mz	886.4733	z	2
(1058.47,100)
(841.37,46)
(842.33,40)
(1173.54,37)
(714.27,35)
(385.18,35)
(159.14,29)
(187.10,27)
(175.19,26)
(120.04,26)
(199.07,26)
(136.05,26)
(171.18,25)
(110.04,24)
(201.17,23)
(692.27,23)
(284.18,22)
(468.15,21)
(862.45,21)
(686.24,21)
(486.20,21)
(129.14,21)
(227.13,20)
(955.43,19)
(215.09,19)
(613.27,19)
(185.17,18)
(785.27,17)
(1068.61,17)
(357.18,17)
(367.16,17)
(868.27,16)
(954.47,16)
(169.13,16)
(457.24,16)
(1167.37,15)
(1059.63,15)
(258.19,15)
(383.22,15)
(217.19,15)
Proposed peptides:
#1 TPWTLDPVAVGALEFR (confidence 99%)
Modified residues: none | Precursor mass error: +0.9 ppm | Bonds covered: 8 of 15 | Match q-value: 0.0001 | Observed mass: 1770.932 Da | Order not fixed by the main ion series: T1-P2, P7-V8, A9-V10, G11-F15
Annotation: {"175.19": "y1 +R", "692.27": "y6", "862.45": "y8 +AV", "1058.47": "y10 +PV", "1173.54": "y11 +D", "199.07": "b2 +TP", "385.18": "b3 +W", "486.20": "b4 +T", "714.27": "b6 +LD", "367.16": "b3-H2O", "468.15": "b4-H2O", "171.18": "a2", "357.18": "a3", "686.24": "a6", "120.04": "immonium F", "159.14": "immonium W", "1059.63": "y10 M+1"}

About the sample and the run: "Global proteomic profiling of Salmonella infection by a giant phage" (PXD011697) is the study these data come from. This one is from Salmonella phage SPN3US. The sample: material: cells; medium: M9CA medium with glucose. Enzyme: trypsin. Recorded on Orbitrap Fusion Lumos. MS2 resolution: low (0.5 m/z tolerance).